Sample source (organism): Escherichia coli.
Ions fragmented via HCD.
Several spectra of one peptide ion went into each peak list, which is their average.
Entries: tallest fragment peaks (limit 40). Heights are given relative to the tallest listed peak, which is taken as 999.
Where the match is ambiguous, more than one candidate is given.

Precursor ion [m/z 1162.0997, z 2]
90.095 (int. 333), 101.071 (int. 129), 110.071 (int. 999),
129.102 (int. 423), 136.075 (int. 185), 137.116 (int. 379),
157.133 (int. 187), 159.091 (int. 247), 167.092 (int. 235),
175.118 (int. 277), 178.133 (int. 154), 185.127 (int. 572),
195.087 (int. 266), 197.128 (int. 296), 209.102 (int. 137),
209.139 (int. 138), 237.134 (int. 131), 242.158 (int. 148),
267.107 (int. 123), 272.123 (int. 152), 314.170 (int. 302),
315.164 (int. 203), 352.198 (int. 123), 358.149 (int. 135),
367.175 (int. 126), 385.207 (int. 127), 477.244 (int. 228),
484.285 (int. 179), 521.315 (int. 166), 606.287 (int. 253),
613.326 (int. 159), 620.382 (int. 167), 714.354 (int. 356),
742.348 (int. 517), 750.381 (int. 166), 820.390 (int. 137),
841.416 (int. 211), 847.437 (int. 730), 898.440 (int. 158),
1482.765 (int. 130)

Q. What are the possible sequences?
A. LAEAYGHVGIQISHPHELESK(+8.01)
P(correct): 0.99

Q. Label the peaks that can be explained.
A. 110.071 (imm H) | 847.437 (y7) | 185.127 (b2) | 742.348 (b7) | 137.116 (y1-H2O) | 714.354 (a7) | 314.170 (b3) | 195.087 (int(GH)) | 606.287 (int(PHELE)) | 167.092 (int(GH-CO)) | 477.244 (int(PHEL)) | 841.416 (b8) | 157.133 (a2) | 136.075 (imm Y) | 484.285 (y4) | 750.381 (y6) | 613.326 (y5) | 898.440 (b9) | 272.123 (int(AEA)) | 242.158 (y2) | 209.139 (int(HV-CO)) | 358.149 (int(YGH)) | 237.134 (int(HV)) | 1482.765 (y13) | 101.071 (imm Q) | 385.207 (b4) | 267.107 (int(HE))

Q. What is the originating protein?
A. Acetolactate synthase isozyme 3 large subunit (ilvI, P00893), residues 507 to 527.

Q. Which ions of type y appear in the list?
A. y2, y4, y5, y6, y7 and y13.

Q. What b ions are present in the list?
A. b2, b3, b4, b7, b8 and b9.

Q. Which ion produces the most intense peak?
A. m/z 110.071: imm H, the immonium ion of histidine.